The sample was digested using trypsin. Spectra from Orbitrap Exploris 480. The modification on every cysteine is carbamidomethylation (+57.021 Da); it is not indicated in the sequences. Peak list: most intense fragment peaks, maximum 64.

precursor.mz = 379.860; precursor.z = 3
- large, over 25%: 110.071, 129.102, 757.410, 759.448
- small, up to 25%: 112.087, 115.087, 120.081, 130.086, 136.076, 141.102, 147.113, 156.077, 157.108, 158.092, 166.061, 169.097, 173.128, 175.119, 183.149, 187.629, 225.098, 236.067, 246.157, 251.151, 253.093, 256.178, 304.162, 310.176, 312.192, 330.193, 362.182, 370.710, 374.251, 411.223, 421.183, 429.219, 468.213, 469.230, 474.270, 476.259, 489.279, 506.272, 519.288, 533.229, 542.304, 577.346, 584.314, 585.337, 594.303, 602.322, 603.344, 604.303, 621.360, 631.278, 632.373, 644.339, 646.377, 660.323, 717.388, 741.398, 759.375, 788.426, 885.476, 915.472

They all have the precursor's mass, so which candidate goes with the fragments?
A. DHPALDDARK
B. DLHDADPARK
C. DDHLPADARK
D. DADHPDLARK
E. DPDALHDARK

Answer: A, DHPALDDARK. Matching b and y ions: 10 for A, 3 for B, 4 for C, 4 for D and 4 for E.

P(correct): 0.99
Ion assignments:
110.071  imm(H)
112.087  imm(R-NH3)
129.102  y1-H2O
130.086  y1-NH3
147.113  y1
187.629  y3++
225.098  a2
253.093  b2
374.251  y3
421.183  b4
489.279  y4
604.303  y5
631.278  b6-H2O
717.388  y6
788.426  y7
885.476  y8